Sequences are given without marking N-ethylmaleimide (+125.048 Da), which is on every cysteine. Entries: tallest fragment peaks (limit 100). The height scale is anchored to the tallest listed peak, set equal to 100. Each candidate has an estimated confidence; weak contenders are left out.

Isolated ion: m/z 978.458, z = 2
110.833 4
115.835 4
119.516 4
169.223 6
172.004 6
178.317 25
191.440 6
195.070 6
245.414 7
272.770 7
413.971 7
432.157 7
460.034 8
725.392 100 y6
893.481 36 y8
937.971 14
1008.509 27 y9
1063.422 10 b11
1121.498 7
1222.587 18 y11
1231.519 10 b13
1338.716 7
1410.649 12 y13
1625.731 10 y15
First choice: STAASQGMDVDPAPPQQQK
ID confidence: 0.90
PTMs: none; Source protein: BY PROTMAP: gi|472587423|gb|EMS24922.1| protein bcp1 [Rhodosporidium toruloides NP11] gi|647401355|emb|CDR47529.1| RHTO0S14e04918g1_1 [Rhodosporidium toruloides] (FGENESH: predicted gene_2.700, A0A0K3CAV2)

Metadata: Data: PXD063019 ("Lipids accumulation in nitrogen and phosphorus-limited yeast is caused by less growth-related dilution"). The study covers Yarrowia lipolytica and Rhodotorula toruloides. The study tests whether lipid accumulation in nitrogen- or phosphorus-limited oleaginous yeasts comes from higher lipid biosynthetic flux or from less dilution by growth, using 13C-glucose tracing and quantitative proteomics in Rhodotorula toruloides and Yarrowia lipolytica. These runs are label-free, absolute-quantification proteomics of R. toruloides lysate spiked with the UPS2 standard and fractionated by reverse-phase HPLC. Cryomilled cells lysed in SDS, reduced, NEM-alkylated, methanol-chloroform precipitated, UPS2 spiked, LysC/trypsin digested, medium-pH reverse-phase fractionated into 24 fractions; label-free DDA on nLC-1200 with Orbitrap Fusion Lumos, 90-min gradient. Conditions of this sample: strain: IFO0880; material: cells; method: label-free data-dependent acquisition, Orbitrap Fusion Lumos. Protein digestion was performed with trypsin. Tandem mass spectra were obtained by HCD.